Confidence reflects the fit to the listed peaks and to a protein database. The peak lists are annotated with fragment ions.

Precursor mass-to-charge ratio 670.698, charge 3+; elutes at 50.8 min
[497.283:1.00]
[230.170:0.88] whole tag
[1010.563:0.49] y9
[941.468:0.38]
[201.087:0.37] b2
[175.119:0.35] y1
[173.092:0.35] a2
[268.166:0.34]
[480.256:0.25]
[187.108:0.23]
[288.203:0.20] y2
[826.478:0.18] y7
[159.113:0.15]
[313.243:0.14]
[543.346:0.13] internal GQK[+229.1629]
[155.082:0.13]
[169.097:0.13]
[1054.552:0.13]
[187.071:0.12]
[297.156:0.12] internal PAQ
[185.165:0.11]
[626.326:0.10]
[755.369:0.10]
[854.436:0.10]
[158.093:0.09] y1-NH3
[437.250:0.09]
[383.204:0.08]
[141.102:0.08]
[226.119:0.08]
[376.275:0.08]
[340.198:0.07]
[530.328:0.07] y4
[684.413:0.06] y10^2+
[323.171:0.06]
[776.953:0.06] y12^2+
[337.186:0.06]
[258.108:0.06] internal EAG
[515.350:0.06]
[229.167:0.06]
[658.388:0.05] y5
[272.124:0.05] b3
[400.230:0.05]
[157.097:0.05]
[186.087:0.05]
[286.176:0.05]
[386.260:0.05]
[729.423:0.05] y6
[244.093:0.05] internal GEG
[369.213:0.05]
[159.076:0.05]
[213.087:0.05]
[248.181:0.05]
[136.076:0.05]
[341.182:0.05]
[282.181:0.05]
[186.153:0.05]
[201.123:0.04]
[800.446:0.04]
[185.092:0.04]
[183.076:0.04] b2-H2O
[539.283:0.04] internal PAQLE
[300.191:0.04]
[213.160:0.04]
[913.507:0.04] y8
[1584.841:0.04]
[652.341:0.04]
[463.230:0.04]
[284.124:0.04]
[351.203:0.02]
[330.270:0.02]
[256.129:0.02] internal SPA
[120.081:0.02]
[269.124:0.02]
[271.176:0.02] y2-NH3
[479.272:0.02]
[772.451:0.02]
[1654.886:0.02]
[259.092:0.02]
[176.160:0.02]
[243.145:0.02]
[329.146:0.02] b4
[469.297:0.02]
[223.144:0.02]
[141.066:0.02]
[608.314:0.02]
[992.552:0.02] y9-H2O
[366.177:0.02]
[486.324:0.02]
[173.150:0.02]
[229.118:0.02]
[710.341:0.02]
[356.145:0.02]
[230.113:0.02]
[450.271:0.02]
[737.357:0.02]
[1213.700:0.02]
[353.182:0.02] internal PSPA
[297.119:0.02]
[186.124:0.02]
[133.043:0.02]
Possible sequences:
* AEAGEGQK[+229.1629]PSPAQLELR (firm, 99%)
Mods: a TMT 6/10/11-plex tag on K8
Monoisotopic mass: 2009.0745 Da
Explained intensity: 40%
Bond coverage: 13 of 16
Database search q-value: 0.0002
Taxon: Mus musculus

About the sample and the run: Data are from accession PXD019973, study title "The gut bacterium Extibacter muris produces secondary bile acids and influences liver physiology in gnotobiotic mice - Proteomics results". Taxon: Mus musculus. Proteins were subjected to digestion with trypsin. The measurements were made on Q Exactive HF.